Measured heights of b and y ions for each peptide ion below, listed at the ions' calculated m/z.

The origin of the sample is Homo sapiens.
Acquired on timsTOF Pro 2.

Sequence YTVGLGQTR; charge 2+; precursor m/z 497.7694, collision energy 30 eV
265.118 (rel. int. 138) [b2]
404.225 (rel. int. 98) [y3]
421.208 (rel. int. 241) [b4]
461.247 (rel. int. 149) [y4]
534.292 (rel. int. 109) [b5]
574.331 (rel. int. 190) [y5]
631.352 (rel. int. 624) [y6]
719.372 (rel. int. 98) [b7]
730.421 (rel. int. 999) [y7]
831.468 (rel. int. 176) [y8]

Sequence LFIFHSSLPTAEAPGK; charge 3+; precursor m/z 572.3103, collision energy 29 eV
301.187 (rel. int. 348) [y3]
385.706 (rel. int. 730) [y8(2+)]
501.267 (rel. int. 921) [y5]
572.304 (rel. int. 756) [y6]
572.313 (rel. int. 608) [b10(2+)]
597.809 (rel. int. 669) [y12(2+)]
671.344 (rel. int. 999) [y13(2+)]
673.352 (rel. int. 556) [y7]
727.886 (rel. int. 712) [y14(2+)]
770.404 (rel. int. 478) [y8]
801.420 (rel. int. 591) [y15(2+)]
832.435 (rel. int. 704) [b7]
883.488 (rel. int. 539) [y9]
945.519 (rel. int. 712) [b8]
1057.552 (rel. int. 391) [y11]

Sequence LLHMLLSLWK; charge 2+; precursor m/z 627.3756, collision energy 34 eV
227.175 (rel. int. 565) [b2]
364.234 (rel. int. 707) [b3]
495.275 (rel. int. 999) [b4]
608.359 (rel. int. 905) [b5]
646.392 (rel. int. 698) [y5]
759.476 (rel. int. 330) [y6]
808.475 (rel. int. 565) [b7]
890.517 (rel. int. 471) [y7]
921.559 (rel. int. 396) [b8]
1027.576 (rel. int. 584) [y8]

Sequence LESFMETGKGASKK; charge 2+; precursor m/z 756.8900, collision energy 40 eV
330.166 (rel. int. 680) [b3]
477.234 (rel. int. 248) [b4]
608.275 (rel. int. 276) [b5]
675.415 (rel. int. 64) [y7]
776.462 (rel. int. 723) [y8]
905.505 (rel. int. 999) [y9]
1036.546 (rel. int. 298) [y10]
1183.614 (rel. int. 517) [y11]
1270.646 (rel. int. 92) [y12]
1399.689 (rel. int. 191) [y13]

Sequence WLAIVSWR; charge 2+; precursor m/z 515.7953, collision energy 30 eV
371.208 (rel. int. 257) [b3]
448.230 (rel. int. 96) [y3]
547.299 (rel. int. 36) [y4]
660.383 (rel. int. 333) [y5]
731.420 (rel. int. 999) [y6]
844.504 (rel. int. 421) [y7]

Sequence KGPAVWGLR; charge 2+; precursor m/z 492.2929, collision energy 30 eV
345.224 (rel. int. 412) [y3]
354.214 (rel. int. 92) [b4]
453.282 (rel. int. 107) [b5]
531.304 (rel. int. 308) [y4]
630.372 (rel. int. 153) [y5]
639.361 (rel. int. 104) [b6]
696.383 (rel. int. 271) [b7]
701.409 (rel. int. 315) [y6]
798.462 (rel. int. 384) [y7]
809.467 (rel. int. 107) [b8]
855.484 (rel. int. 999) [y8]

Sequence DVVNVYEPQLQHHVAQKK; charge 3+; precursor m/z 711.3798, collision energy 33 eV
428.214 (rel. int. 628) [b4]
488.278 (rel. int. 566) [y8(2+)]
527.282 (rel. int. 268) [b5]
657.375 (rel. int. 824) [y11(2+)]
710.431 (rel. int. 530) [y6]
721.897 (rel. int. 999) [y12(2+)]
803.428 (rel. int. 747) [y13(2+)]
852.963 (rel. int. 721) [y14(2+)]
909.984 (rel. int. 397) [y15(2+)]
959.518 (rel. int. 283) [y16(2+)]
975.548 (rel. int. 160) [y8]
1088.632 (rel. int. 129) [y9]
1313.744 (rel. int. 345) [y11]

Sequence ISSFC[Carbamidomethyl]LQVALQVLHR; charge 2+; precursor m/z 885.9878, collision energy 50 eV
288.155 (rel. int. 437) [b3]
312.178 (rel. int. 283) [y2]
425.262 (rel. int. 331) [y3]
435.224 (rel. int. 264) [b4]
524.330 (rel. int. 312) [y4]
595.254 (rel. int. 711) [b5]
652.389 (rel. int. 547) [y5]
708.339 (rel. int. 408) [b6]
765.473 (rel. int. 999) [y6]
836.397 (rel. int. 552) [b7]
836.510 (rel. int. 600) [y7]
935.466 (rel. int. 259) [b8]
935.578 (rel. int. 567) [y8]
1006.503 (rel. int. 135) [b9]
1063.637 (rel. int. 384) [y9]
1119.587 (rel. int. 375) [b10]
1176.721 (rel. int. 48) [y10]
1336.752 (rel. int. 125) [y11]